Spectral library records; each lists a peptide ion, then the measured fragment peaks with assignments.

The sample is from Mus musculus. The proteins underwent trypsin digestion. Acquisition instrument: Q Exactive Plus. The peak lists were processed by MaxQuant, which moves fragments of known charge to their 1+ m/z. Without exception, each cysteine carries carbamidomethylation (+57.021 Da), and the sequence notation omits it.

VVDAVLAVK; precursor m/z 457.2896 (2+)
```text
814.504: 28 <y8+>
715.435: 187 <y7+>
600.407: 24 <y6+>
569.329: 25
489.278: 34
470.262: 95
440.227: 31
439.244: 37
430.306: 49 <y4+>
429.214: 44
422.214: 15
399.225: 67 <int DAVL>
390.210: 20
386.178: 13
385.201: 15
371.192: 19
359.029: 34
358.179: 67
357.177: 19
336.698: 12
330.144: 17
317.220: 54 <y3+>
314.171: 20 <b3+>
310.179: 14
286.141: 130 <int VDA>
284.198: 27 <int AVL>
259.107: 12
249.159: 12
246.182: 45 <y2+>
246.157: 17
229.132: 26
227.176: 19
215.102: 13 <int VD>
212.103: 19
211.108: 41
199.181: 23
199.144: 96 <b2+>
195.077: 15
187.108: 12 <int VD-CO>
187.071: 31 <int DA>
185.128: 18 <int LA>
175.119: 64
174.128: 43
171.149: 453 <a2+>
171.113: 23 <int AV>
169.098: 21
158.093: 21
147.113: 63 <y1+>
143.118: 35 <int AV-CO>
141.103: 16
136.076: 26
130.087: 24 <y1-NH3+>
129.102: 62 <y1-H2O+>
120.081: 78
116.071: 13
110.072: 28
102.055: 12
101.072: 22
86.097: 287 <L/I immonium>
86.092: 17
84.082: 41 <K-NH3 immonium>
84.045: 22
72.082: 1000 <V immonium>
70.066: 48
```
Confidence: almost certain, 99%

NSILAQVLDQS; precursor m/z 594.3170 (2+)
```text
914.564: 115
785.529: 50
726.414: 36 <b7+>
627.341: 45 <b6+>
609.334: 35 <b6-H2O+>
499.289: 61 <b5+>
481.275: 51 <b5-H2O+>
428.248: 97 <b4+>
412.255: 75 <int LAQV>
411.228: 38 <b4-NH3+>
357.176: 53 <int LDQ>
356.070: 257
355.070: 146
332.107: 131 <y3-NH3+>
331.123: 55 <y3-H2O+>
328.186: 65 <int VLD>
315.166: 406 <b3+>
313.187: 140 <int LAQ>
299.171: 108 <int AQV>
299.060: 136
297.155: 199 <b3-H2O+>
285.008: 196
272.087: 103
244.093: 243 <int DQ>
239.094: 89
235.107: 33
234.108: 122 <y2+>
229.154: 141
229.119: 124 <int LD>
228.134: 58 <int QV>
227.175: 49 <int IL>
227.066: 46
226.082: 61
217.082: 155 <y2-NH3+>
216.098: 177 <y2-H2O+>
213.160: 72 <int VL>
213.123: 88
202.083: 200 <b2+>
201.123: 101 <int SI>
200.139: 48 <int QV-CO>
200.103: 201 <int AQ>
199.072: 50
185.165: 71 <int VL-CO>
184.072: 76 <b2-H2O+>
175.119: 47
174.087: 147 <a2+>
173.092: 119
167.055: 34
157.060: 48
145.097: 77
140.143: 38
136.075: 61
133.061: 129
129.066: 35
120.081: 54
116.071: 35
110.072: 92
106.050: 94 <y1+>
101.071: 240 <Q immonium>
91.058: 121
88.040: 75 <y1-H2O+>
87.056: 37 <a1+>
86.097: 1000 <L/I immonium>
84.045: 205 <Q-NH3 immonium>
```
Confidence: almost certain, 99%